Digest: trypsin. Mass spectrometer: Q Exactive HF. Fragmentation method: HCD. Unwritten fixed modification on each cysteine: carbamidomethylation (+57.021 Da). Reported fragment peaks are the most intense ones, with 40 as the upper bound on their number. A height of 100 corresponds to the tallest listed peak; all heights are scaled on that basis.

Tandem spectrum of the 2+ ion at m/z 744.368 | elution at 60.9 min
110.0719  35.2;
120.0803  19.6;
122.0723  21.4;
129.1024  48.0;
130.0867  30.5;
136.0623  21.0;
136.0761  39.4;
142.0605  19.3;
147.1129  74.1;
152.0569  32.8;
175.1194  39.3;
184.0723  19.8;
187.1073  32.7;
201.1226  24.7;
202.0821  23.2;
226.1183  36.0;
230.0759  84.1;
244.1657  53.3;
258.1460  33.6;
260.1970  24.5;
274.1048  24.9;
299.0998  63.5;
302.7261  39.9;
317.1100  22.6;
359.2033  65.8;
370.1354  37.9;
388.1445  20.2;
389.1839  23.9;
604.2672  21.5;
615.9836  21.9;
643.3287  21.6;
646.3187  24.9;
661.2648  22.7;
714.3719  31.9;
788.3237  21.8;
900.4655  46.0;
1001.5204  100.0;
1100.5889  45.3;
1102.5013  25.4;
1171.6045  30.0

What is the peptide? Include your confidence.
NDSAVTSVAFHPSR
Probability: 99%
Alternatives: none

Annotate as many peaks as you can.
110.0719 = imm(H); 120.0803 = imm(F); 175.1194 = y1; 187.1073 = internal SV; 201.1226 = internal VT; 202.0821 = a2; 230.0759 = b2; 258.1460 = internal SAV; 274.1048 = internal DSA; 299.0998 = b3-H2O; 317.1100 = b3; 359.2033 = y3; 370.1354 = b4-H2O; 388.1445 = b4; 643.3287 = y5; 714.3719 = y6; 900.4655 = y8; 1001.5204 = y9; 1100.5889 = y10; 1171.6045 = y11

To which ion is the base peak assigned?
You are looking at y9 at m/z 1001.5204, which corresponds to the last 9 residues (TSVAFHPSR), charge 1+.

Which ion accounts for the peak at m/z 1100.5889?
The ion at m/z 1100.5889 is y10, corresponding to the last 10 residues (VTSVAFHPSR), charge 1+.

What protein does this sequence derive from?
Striatin N-terminal domain-containing protein (cash-1, A0A486WY88, Caenorhabditis elegans), residues 648 to 661.